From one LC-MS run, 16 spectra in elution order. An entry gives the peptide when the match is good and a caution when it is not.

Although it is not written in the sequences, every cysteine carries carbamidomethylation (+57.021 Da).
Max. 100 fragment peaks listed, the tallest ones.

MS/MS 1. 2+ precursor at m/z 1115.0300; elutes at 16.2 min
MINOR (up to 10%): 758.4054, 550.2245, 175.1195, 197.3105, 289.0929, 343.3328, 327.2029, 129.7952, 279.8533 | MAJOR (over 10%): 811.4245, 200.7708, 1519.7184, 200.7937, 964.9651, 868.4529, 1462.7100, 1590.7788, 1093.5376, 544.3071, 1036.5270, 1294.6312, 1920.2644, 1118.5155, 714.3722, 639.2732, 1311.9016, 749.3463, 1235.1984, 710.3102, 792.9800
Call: none found
Neutral mass: 2228.045 Da

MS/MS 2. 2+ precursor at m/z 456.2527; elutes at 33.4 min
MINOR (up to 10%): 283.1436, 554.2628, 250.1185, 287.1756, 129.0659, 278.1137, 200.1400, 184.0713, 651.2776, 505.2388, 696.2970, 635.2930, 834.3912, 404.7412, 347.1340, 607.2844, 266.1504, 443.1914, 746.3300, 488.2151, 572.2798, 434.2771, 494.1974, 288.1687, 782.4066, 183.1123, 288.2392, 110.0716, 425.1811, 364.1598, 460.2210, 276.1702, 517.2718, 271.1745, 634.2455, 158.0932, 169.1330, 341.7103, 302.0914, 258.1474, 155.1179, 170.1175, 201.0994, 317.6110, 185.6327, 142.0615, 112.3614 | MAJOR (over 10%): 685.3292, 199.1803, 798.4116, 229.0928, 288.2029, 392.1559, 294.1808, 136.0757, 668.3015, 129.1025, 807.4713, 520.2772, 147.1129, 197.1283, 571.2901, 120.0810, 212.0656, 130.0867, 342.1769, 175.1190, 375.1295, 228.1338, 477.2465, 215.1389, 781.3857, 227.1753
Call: LLNNYFK (0.90)
Formula: C44H66N10O11; Backbone bonds with an ion: 5 of 6; Neutral mass: 910.491 Da
Assigned peaks: 120.0810 -> imm F, 129.1025 -> y_1-H2O, 130.0867 -> y_1-NH3, 136.0757 -> imm Y, 147.1129 -> y_1, 199.1803 -> a_2, 200.1400 -> internal LN-CO, 201.0994 -> internal NN-CO, 227.1753 -> b_2, 228.1338 -> internal LN, 229.0928 -> internal NN, 250.1185 -> internal NY-CO, 276.1702 -> y_2-H2O, 278.1137 -> internal NY, 294.1808 -> y_2, 342.1769 -> internal LNN, 392.1559 -> internal NNY, 425.1811 -> internal NYF, 505.2388 -> internal LNNY, 554.2628 -> y_4-NH3, 571.2901 -> y_4, 668.3015 -> y_5-NH3, 685.3292 -> y_5, 781.3857 -> y_6-NH3, 798.4116 -> y_6

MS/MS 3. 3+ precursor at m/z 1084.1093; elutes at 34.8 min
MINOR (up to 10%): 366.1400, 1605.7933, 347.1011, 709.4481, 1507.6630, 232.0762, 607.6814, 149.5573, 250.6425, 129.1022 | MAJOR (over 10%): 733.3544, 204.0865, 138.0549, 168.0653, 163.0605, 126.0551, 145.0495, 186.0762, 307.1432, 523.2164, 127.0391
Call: unassigned
Neutral mass: 3249.306 Da

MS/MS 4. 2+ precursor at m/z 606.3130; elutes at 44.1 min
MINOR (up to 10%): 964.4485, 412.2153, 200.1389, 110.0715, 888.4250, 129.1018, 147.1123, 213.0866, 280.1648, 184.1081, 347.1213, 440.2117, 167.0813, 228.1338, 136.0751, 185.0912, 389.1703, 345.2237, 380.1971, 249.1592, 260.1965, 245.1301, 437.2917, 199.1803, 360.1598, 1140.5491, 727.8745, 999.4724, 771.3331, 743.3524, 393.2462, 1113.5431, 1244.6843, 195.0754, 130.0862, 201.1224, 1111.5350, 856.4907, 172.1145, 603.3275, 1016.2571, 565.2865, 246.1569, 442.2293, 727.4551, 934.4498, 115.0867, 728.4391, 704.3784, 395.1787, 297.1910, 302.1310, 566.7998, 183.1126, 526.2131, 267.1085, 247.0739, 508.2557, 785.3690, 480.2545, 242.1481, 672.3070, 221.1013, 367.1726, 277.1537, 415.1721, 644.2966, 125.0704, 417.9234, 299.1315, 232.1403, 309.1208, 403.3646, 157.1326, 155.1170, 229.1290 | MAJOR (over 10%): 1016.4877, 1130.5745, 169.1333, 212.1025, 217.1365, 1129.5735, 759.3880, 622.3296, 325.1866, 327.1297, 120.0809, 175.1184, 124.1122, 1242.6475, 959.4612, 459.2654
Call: no reliable match
Neutral mass: 1210.611 Da
Seems to contain ions of: IMDPNIIGAEHYNVAR, charge 3, m/z 604.97; its peaks: 175.1184 -> y_1, 245.1301 -> b_2, 246.1569 -> y_2, 345.2237 -> y_3, 360.1598 -> b_3, 459.2654 -> y_4, 622.3296 -> y_5, 759.3880 -> y_6, 1016.4877 -> y_9, 1129.5735 -> y_10

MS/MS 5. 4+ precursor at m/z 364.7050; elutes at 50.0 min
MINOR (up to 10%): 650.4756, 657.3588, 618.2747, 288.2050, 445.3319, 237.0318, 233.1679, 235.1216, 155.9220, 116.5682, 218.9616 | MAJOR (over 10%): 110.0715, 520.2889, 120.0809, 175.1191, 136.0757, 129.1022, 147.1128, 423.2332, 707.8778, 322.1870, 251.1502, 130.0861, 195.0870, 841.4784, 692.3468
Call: VGHALHALHPTFR (0.98)
Formula: C67H102N22O15; Backbone bonds with an ion: 6 of 12; Neutral mass: 1454.791 Da
Assigned peaks: 110.0715 -> imm H, 120.0809 -> imm F, 129.1022 -> a_2, 175.1191 -> y_1, 195.0870 -> internal GH, 235.1216 -> internal HP, 251.1502 -> internal LH, 322.1870 -> y_2, 423.2332 -> y_3, 520.2889 -> y_4, 657.3588 -> y_5, 841.4784 -> y_7

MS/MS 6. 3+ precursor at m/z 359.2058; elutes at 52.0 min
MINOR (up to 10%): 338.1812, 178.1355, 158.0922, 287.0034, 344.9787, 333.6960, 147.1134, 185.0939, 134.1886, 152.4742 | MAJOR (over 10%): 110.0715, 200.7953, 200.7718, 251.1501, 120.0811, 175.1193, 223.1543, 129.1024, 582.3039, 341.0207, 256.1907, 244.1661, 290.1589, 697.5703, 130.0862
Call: HISPFHLPK (0.75); something unlisted (0.25)
Neutral mass: 1074.596 Da
Assigned peaks: 110.0715 -> imm H, 120.0811 -> imm F, 129.1024 -> y_1-H2O, 130.0862 -> y_1-NH3, 147.1134 -> y_1, 185.0939 -> internal SP, 223.1543 -> a_2, 244.1661 -> y_2, 251.1501 -> b_2, 338.1812 -> b_3, 582.3039 -> b_5

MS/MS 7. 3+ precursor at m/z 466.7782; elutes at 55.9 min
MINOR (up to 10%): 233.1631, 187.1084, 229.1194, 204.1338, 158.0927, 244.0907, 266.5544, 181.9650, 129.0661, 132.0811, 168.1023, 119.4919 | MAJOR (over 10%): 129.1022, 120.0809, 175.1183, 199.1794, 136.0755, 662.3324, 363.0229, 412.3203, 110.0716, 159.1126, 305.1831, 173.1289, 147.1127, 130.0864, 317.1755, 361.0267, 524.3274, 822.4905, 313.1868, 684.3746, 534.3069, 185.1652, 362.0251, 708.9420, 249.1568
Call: unidentified
Neutral mass: 1397.313 Da

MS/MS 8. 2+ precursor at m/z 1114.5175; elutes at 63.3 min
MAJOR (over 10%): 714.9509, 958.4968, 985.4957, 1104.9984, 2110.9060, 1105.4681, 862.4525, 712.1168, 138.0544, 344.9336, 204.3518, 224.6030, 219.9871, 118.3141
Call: unknown
Neutral mass: 2227.020 Da

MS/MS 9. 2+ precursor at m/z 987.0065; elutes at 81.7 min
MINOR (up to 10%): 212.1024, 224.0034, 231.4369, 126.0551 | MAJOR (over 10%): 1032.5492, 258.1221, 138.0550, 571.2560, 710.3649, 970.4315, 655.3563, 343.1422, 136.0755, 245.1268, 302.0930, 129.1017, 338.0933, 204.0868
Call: WAIPGGMIDPGETVSTTLK (0.60); something unlisted (0.40)
Neutral mass: 1971.998 Da
Assigned peaks: 129.1017 -> y_1-H2O, 212.1024 -> internal PGG, 258.1221 -> b_2, 343.1422 -> internal PGGM, 571.2560 -> internal PGGMID, 1032.5492 -> y_10

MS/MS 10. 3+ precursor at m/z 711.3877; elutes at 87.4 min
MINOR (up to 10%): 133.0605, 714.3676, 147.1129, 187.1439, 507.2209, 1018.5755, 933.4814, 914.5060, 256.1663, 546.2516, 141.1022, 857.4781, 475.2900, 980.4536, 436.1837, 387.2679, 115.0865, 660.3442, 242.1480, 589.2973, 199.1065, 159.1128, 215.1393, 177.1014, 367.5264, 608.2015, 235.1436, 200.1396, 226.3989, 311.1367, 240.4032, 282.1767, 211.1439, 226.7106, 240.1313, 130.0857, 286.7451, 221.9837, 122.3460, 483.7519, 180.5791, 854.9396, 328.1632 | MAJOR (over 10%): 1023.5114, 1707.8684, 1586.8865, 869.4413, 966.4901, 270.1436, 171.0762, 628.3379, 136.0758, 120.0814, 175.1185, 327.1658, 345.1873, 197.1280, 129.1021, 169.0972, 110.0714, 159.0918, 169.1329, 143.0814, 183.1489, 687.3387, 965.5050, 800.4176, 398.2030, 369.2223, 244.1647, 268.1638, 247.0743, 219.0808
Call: not identified
Neutral mass: 2131.141 Da

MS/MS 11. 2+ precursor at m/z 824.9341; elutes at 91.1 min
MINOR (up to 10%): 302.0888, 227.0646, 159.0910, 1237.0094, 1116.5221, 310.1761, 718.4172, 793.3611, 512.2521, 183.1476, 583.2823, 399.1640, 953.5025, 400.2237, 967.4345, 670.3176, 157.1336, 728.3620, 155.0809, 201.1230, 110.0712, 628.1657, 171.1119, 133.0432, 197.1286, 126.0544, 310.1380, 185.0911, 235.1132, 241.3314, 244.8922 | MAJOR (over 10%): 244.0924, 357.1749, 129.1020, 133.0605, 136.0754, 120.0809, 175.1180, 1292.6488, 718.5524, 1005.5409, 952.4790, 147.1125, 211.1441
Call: DQILSSPWDLAIYK (0.80); something unlisted (0.20)
Neutral mass: 1647.854 Da
Assigned peaks: 129.1020 -> y_1-H2O, 136.0754 -> imm Y, 147.1125 -> y_1, 159.0910 -> imm W, 227.0646 -> b_2-NH3, 244.0924 -> b_2, 310.1761 -> y_2, 357.1749 -> b_3, 399.1640 -> internal PWD, 512.2521 -> internal PWDL, 583.2823 -> internal PWDLA, 1005.5409 -> y_8

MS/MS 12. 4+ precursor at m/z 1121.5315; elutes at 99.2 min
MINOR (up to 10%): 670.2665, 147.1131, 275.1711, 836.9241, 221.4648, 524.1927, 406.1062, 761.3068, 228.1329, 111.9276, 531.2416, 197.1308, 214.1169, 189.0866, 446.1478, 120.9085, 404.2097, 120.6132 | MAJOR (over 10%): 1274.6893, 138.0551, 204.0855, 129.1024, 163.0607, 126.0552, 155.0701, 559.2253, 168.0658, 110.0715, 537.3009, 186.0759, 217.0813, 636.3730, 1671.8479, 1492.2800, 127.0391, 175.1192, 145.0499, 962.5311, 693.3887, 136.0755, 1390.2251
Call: unidentified
Neutral mass: 4482.097 Da

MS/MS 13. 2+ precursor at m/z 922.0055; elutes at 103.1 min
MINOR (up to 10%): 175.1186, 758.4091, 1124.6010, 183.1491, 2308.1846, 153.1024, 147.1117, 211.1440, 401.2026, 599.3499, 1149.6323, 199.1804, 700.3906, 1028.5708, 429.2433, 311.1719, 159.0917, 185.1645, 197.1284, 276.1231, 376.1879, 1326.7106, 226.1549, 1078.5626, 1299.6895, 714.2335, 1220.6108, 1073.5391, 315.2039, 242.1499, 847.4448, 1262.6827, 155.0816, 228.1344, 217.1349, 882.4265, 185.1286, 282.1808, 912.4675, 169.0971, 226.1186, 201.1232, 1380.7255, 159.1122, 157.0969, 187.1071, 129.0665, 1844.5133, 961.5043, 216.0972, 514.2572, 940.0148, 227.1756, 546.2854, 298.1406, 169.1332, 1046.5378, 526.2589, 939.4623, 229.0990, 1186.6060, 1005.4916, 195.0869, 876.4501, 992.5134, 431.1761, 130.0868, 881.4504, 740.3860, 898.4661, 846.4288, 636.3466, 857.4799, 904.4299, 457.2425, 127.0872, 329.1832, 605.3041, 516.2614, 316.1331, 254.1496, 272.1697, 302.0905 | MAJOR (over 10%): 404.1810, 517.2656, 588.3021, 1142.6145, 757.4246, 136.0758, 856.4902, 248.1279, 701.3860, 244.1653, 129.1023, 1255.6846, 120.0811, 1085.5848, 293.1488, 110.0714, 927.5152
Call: no reliable match
Neutral mass: 1841.996 Da

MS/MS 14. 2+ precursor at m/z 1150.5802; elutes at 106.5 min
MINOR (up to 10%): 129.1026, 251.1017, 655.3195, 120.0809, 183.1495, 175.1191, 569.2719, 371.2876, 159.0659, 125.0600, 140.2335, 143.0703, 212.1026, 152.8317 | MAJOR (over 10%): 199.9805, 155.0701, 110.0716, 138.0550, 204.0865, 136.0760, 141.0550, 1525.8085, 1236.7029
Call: unidentified
Neutral mass: 2299.146 Da

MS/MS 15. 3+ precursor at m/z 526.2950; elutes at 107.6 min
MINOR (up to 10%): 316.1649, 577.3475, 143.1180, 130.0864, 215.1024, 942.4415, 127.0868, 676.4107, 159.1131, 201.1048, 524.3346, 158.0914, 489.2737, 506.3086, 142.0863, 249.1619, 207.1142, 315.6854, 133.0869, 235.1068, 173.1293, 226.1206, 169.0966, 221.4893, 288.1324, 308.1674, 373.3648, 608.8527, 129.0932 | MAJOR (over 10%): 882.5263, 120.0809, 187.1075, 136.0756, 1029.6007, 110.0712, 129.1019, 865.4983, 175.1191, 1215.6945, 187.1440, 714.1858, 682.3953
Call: DVFSVFPMLLRPR (0.65); something unlisted (0.35)
Neutral mass: 1575.863 Da
Assigned peaks: 120.0809 -> imm F, 158.0914 -> y_1-NH3, 175.1191 -> y_1, 187.1075 -> a_2, 207.1142 -> internal FS-CO, 215.1024 -> b_2, 235.1068 -> internal FS, 524.3346 -> y_4-NH3, 865.4983 -> y_7-NH3, 882.5263 -> y_7, 1029.6007 -> y_8, 1215.6945 -> y_10

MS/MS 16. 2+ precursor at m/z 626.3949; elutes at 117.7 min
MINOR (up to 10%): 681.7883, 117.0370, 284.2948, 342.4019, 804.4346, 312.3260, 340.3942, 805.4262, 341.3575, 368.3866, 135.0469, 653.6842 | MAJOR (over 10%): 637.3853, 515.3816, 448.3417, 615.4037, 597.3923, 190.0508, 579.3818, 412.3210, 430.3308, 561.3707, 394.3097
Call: not identified
Neutral mass: 1250.775 Da

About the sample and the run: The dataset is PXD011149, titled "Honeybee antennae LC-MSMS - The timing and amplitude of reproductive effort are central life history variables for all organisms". The analysed material came from Apis mellifera. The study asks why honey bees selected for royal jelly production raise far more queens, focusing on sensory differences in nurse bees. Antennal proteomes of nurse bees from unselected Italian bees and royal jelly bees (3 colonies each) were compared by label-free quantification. Nurse bee antennae homogenized in liquid nitrogen, urea/thiourea/CHAPS lysis, trypsin digestion, high pH reversed-phase fractionation into 7 fractions; nano-LC-MS/MS on Q Exactive HF with EASY-nLC 1200; label-free quantification in PEAKS. Protease used: trypsin.